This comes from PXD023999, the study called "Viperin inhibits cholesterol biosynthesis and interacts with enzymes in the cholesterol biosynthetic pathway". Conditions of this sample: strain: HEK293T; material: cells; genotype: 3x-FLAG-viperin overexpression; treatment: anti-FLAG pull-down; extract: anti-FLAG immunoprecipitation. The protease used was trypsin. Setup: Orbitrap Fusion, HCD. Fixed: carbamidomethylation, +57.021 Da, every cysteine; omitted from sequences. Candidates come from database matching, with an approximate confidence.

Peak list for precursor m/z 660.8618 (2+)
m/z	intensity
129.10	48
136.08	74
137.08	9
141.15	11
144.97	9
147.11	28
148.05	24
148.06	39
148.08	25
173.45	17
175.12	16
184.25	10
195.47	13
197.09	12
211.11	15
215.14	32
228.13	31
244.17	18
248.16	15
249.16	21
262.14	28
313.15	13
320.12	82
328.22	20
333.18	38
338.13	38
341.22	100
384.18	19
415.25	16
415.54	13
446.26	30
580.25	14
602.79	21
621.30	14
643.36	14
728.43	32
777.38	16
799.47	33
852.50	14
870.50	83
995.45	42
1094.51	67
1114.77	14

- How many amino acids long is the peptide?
  Length: 13 residues.

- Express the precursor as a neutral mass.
  In daltons, 1319.709, from (m/z − 1.00728) × 2.

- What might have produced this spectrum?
  SSYIAASTAKPPK (firm, 99%)

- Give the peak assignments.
  129.10 (y1-H2O+); 136.08 (imm(Y)); 137.08 (imm(Y) iso1); 147.11 (y1+); 244.17 (y2+); 320.12 (b3-H2O+); 338.13 (b3+); 341.22 (y3+); 728.43 (y7+); 799.47 (y8+); 852.50 (y9-H2O+); 870.50 (y9+)

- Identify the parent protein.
  tRNA (guanine(27)-N(2))-dimethyltransferase (TRMT1L, Q7Z2T5), residues 214 to 226.

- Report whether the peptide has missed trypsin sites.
  Zero missed sites.